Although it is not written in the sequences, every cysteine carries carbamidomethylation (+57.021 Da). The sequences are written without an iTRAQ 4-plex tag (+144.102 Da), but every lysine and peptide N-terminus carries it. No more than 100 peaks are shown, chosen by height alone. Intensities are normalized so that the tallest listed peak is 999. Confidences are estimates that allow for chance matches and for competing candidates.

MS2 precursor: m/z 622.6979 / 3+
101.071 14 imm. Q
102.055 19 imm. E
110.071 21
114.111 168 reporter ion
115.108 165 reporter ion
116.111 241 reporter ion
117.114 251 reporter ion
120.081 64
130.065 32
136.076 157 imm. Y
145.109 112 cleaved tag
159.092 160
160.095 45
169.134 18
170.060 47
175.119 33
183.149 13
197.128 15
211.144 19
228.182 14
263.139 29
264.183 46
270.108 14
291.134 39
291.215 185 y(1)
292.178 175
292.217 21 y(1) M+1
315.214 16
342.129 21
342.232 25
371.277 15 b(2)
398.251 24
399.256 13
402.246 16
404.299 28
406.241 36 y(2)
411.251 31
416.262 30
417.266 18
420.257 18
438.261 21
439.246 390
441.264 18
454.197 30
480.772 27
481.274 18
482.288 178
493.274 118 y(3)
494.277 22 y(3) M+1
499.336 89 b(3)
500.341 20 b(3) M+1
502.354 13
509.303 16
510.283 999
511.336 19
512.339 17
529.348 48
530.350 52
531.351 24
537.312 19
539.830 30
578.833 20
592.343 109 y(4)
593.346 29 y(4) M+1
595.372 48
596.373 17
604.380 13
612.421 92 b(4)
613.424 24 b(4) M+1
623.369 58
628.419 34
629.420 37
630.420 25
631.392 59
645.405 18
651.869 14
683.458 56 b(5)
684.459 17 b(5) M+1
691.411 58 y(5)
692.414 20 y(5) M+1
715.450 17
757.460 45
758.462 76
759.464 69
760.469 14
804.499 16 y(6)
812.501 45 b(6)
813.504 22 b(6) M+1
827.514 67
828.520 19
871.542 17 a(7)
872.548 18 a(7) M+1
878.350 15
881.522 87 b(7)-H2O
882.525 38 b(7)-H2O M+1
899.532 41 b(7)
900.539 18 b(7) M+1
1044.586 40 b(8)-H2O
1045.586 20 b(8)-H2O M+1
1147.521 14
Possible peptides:
- ILQIAESYLVVSDK | near certain
PTMs: only the fixed ones | Formula: C80[13C]6H144N18[15N]2O25 | Calculated monoisotopic mass: 1865.0754 Da | Explained intensity: 40% | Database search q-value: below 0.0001 | Residues the ladder does not order: I1-L2

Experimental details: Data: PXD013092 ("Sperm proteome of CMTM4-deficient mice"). Sampled organism(s): Mus musculus. Sample conditions: material: sperm; itraq mix: Cmtm4 knockout and wild type. Protein digestion was performed with trypsin. The mass spectrometer used for acquisition was Q Exactive.